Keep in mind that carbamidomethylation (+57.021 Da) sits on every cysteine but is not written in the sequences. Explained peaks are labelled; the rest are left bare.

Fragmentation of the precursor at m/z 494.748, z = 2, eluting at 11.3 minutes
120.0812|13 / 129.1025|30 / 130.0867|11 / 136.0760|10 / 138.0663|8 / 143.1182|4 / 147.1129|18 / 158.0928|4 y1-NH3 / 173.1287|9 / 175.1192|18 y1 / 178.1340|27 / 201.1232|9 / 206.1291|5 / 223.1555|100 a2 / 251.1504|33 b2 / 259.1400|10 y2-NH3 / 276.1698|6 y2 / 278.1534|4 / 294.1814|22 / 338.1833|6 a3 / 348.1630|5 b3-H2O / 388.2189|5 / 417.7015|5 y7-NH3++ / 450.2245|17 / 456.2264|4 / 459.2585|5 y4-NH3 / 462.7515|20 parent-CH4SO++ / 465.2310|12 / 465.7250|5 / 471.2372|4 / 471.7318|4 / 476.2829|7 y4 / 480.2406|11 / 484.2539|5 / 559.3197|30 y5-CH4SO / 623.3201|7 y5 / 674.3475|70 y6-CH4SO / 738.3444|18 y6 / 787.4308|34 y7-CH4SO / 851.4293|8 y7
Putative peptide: HIDM[Oxidation]SLTR (99%)
Modifications: oxidation on M4
Formula: C40H69N13O14S
Calculated mass: 987.4808 Da
Explained intensity: 62%
Bonds covered: 6 of 7
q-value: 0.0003
Measured neutral mass: 987.481 Da

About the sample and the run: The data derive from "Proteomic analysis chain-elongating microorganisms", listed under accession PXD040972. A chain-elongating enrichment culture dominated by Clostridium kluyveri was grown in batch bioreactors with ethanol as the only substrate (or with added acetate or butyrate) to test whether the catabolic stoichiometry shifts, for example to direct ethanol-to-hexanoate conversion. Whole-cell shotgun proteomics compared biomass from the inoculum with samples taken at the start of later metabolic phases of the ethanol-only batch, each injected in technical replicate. Conditions of this sample: organism: Clostridium kluyveri-dominated enrichment culture; material: cell pellet; medium: mineral medium. The digest was prepared with trypsin. Instrument: Q Exactive (fragmentation by HCD).